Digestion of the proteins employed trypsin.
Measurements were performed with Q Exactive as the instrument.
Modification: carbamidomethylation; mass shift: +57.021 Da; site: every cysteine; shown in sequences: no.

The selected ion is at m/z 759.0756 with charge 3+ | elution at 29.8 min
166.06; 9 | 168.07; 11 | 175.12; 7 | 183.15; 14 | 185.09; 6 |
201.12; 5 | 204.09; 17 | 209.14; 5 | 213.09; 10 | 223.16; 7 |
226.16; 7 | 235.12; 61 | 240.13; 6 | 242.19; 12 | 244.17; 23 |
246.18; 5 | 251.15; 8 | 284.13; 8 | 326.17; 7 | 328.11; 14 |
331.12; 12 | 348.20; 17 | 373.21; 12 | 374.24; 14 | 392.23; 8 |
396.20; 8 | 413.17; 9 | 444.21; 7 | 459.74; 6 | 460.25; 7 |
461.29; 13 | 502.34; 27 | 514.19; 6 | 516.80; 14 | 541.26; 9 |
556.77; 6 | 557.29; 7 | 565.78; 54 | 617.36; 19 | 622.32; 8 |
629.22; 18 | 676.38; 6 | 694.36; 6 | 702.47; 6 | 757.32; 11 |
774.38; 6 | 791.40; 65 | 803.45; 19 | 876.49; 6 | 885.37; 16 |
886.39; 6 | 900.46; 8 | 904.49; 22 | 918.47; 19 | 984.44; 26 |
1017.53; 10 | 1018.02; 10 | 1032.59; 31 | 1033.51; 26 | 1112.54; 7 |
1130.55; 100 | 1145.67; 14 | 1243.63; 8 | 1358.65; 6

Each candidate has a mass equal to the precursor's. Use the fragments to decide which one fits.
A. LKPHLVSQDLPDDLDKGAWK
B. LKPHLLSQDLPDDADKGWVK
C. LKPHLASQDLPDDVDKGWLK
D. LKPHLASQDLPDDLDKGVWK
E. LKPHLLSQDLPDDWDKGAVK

LKPHLLSQDLPDDWDKGAVK, choice E. Ion matches (b and y): 3 for A, 18 for B, 3 for C, 4 for D and 20 for E.

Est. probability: 0.99
Interpreted peaks: 185.09 (internal PD-CO), 201.12 (internal LS), 213.09 (internal PD), 223.16 (internal HL-CO), 226.16 (internal KP), 235.12 (internal PH), 242.19 (b2), 246.18 (y2), 251.15 (internal HL), 326.17 (internal DLP), 328.11 (internal PDD), 331.12 (internal SQD), 348.20 (internal PHL), 374.24 (y4), 459.74 (y8²⁺), 461.29 (internal PHLL), 502.34 (y5), 514.19 (internal PDDW), 516.80 (b9²⁺), 556.77 (y10-H2O²⁺), 565.78 (y10²⁺), 617.36 (y6), 622.32 (y11²⁺), 629.22 (internal PDDWD), 676.38 (internal PHLLSQ), 702.47 (b6), 757.32 (internal PDDWDK), 803.45 (y7), 900.46 (y16²⁺), 918.47 (y8), 1017.53 (y18²⁺), 1032.59 (b9), 1033.51 (y9), 1112.54 (y10-H2O), 1130.55 (y10), 1145.67 (b10), 1243.63 (y11), 1358.65 (y12)